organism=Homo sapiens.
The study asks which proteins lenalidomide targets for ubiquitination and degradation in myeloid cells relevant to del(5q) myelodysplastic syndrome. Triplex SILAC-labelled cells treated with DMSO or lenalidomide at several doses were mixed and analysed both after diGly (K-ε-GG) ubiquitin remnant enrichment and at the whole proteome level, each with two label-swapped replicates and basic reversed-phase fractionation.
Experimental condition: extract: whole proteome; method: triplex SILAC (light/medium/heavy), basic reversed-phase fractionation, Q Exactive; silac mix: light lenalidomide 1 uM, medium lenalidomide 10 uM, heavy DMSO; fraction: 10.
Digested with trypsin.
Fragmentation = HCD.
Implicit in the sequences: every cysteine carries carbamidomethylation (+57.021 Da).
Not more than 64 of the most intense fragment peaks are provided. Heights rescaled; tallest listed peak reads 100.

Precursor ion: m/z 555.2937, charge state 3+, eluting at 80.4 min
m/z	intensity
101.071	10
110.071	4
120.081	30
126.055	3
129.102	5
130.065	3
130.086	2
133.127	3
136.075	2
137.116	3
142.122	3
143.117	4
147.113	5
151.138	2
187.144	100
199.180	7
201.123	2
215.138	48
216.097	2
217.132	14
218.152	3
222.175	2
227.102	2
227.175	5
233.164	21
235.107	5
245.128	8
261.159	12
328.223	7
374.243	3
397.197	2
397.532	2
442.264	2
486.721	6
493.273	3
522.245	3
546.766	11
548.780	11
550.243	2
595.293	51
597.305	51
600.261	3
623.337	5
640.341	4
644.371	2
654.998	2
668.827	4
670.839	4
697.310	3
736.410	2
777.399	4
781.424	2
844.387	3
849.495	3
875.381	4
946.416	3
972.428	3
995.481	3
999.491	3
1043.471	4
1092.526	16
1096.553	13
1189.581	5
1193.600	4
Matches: {"TLIFPPSMHFFQAK": "confident"}
Chemical formula: C81H118N18O18S
Monoisotopic mass: 1662.8592 Da
Mass error: +0.0 ppm
Bond coverage: 10 of 13
Protein: Adenosine deaminase 2 (ADA2, Q9NZK5)
Residues: 77-90
Protein's organism: Homo sapiens
Stretches of unproven order: T1-L2, S7-M8, F11-Q12
Fragment assignments:
  147.113 y(1)
  218.152 y(2)
  493.273 y(4)
  640.341 y(5)
  777.399 y(6)
  995.481 y(8)
  1092.526 y(9)
  546.766 y(9)²⁺
  1189.581 y(10)
  595.293 y(10)²⁺
  668.827 y(11)²⁺
  215.138 b(2)
  328.223 b(3)
  129.102 y(1)-H2O
  130.086 y(1)-NH3
  201.123 y(2)-NH3
  187.144 a(2)
  199.180 internal LI-CO
  217.132 internal FP-CO
  227.175 internal LI
  233.164 internal IF-CO
  245.128 internal FP
  261.159 internal IF
  374.243 internal LIF
  550.243 internal PPSMH
  600.261 internal PSMHF
  697.310 internal PPSMHF
  101.071 Imm-Q
  110.071 Imm-H
  120.081 Imm-F